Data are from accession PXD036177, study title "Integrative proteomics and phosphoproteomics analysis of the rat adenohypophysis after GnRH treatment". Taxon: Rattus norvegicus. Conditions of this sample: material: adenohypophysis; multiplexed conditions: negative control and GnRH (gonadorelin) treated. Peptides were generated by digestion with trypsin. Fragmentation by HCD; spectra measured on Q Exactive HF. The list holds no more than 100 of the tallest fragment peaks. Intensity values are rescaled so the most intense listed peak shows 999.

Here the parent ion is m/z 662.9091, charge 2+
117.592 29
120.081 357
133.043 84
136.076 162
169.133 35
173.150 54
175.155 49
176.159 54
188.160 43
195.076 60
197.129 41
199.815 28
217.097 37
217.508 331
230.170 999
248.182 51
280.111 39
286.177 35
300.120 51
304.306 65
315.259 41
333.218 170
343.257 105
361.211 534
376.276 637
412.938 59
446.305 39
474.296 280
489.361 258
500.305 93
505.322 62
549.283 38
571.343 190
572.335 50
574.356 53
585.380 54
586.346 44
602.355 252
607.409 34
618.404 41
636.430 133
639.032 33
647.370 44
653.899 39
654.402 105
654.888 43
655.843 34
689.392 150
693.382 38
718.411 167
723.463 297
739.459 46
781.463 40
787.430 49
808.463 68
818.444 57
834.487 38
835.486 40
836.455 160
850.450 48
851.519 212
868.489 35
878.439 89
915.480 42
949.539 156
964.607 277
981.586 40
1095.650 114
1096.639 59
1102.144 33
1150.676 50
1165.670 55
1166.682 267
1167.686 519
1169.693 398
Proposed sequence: [TMT6plex]-MLQSFIK[TMT6plex]
Conf.: 99%
Bonds covered: 6 of 6; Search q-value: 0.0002; Order taken from the database: none
What each peak is:
m/z 230.170: whole tag
m/z 376.276: y1+
m/z 361.211: b1+
m/z 120.081: Imm-F
m/z 723.463: y4+
m/z 474.296: b2+
m/z 964.607: y6+
m/z 489.361: y2+
m/z 602.355: b3+
m/z 851.519: y5+
m/z 333.218: a1+
m/z 836.455: b5+
m/z 949.539: b6+
m/z 689.392: b4+
m/z 636.430: y3+
m/z 808.463: a5+
m/z 818.444: b5-H2O+
m/z 574.356: a3+
m/z 835.486: y5-NH3+ isotope
m/z 653.899: parent-H2O++
m/z 446.305: a2+
m/z 834.487: y5-NH3+